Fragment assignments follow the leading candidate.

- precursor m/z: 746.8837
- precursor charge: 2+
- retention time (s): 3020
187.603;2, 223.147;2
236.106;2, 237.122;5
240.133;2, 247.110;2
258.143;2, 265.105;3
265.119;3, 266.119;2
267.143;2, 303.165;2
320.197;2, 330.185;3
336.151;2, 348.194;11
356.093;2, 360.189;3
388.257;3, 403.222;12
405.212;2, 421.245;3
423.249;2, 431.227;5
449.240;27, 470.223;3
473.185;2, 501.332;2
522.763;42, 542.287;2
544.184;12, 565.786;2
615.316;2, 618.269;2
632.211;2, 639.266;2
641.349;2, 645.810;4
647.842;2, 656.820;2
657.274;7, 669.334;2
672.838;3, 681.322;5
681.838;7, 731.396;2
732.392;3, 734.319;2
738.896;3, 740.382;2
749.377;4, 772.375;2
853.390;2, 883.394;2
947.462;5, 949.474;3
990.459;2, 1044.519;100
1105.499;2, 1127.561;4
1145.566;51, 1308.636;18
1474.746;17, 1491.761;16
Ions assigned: y9 1044.519, y10 1145.566, y9++ 522.763, b4 449.240, y11 1308.636, internal PSEDD 544.184, b3 348.194, internal PSEDDI 657.274, y12-NH3++ 681.838, y12-H2O++ 681.322, y8 947.462, b4-H2O 431.227, internal YT-CO 237.122, y10-H2O 1127.561, y11-H2O++ 645.810, y3 388.257, internal YT 265.119, b3-H2O 330.185, a4 421.245, y6 731.396, y2-NH3 258.143, b6-H2O 615.316, b10 1105.499, internal EDDI 473.185, a3 320.197, y4 501.332
Match: LAYTPSEDDIIQK
Confidence in the match: secure
Modifications: none
Formula: C66H105N15O24
Theoretical neutral mass: 1491.7457 Da
Precursor mass error: +4.8 ppm
Share of listed intensity explained: 73%
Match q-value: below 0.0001
Organism: Flavobacterium johnsoniae

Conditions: Taxon: Flavobacterium johnsoniae. Experimental condition: medium: CYE medium. Proteins were subjected to digestion with trypsin. Measured on timsTOF Pro.